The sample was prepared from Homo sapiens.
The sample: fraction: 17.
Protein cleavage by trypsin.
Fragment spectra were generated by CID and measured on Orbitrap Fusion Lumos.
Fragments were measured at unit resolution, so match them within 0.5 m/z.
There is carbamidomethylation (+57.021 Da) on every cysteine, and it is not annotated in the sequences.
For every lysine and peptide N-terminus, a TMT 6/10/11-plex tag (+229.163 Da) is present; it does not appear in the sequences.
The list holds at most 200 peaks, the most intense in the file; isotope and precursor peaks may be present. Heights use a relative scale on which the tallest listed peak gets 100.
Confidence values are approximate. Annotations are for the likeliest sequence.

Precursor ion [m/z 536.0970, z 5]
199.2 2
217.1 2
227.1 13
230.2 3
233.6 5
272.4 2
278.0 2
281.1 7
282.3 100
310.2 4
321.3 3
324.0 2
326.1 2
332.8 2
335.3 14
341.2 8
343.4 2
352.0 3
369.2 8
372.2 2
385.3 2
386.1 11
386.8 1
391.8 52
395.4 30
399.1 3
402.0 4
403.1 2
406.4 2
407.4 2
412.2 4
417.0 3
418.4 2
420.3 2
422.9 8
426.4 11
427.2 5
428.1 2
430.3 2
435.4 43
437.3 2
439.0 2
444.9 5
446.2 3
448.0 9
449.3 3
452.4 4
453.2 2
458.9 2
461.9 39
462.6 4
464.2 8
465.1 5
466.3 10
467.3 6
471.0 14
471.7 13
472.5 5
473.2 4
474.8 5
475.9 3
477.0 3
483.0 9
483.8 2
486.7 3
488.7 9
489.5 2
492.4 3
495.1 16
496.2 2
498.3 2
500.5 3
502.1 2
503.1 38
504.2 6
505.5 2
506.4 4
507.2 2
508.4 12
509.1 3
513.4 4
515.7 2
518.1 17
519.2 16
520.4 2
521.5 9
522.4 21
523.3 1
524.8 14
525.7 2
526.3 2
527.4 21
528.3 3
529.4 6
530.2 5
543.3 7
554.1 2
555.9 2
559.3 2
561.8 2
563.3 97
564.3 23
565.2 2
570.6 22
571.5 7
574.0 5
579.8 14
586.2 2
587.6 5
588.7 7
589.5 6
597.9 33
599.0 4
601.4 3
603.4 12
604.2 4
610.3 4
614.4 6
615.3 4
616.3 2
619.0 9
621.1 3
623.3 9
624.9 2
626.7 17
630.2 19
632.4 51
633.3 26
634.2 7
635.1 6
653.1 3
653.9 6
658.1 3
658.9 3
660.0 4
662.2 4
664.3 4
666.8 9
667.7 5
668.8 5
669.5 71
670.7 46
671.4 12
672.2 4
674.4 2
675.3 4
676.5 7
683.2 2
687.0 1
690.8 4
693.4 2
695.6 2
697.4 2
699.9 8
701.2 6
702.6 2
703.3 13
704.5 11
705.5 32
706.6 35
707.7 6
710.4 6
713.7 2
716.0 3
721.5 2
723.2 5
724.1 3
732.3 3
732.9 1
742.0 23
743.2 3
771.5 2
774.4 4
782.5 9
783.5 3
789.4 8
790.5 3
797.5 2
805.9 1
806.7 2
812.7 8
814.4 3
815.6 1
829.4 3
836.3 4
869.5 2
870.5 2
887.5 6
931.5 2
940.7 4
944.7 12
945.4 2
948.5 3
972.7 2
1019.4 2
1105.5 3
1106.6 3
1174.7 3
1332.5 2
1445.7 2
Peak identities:
- 369.2: y3 +PPR
- 466.3: y4 +P
- 563.3: y5 +P
- 282.3: y5^2
- 395.4: y7^2 +PE
- 597.9: y10^2 +QYN
- 343.4: b1 +I
- 513.4: b3 +LG
- 570.6: b4 +G
- 669.5: b5 +V
- 782.5: b6 +I
- 391.8: b6^2
- 435.4: b7^2 +S
- 940.7: b8 +A
- 471.0: b8^2
- 706.6: b13^2
- 742.0: b14^2 +A
- 944.7: b17^2 +QYN
- 564.3: y5 M+1
- 571.5: b4 M+1
- 783.5: b6 M+1
Peptide matches:
1. ILGGVISAISEAAAQYNPEPPPPR: 99%
Calculated monoisotopic mass: 2675.4486 Da
Intensity explained: 36%
Bond coverage: 13 of 23
From protein: Calpain small subunit 1 (CAPNS1, P04632)
Residues: 61-84
Organism: Homo sapiens
Stretches of unproven order: L2-G3, I9-A13, Q15-N17, P18-E19, P22-R24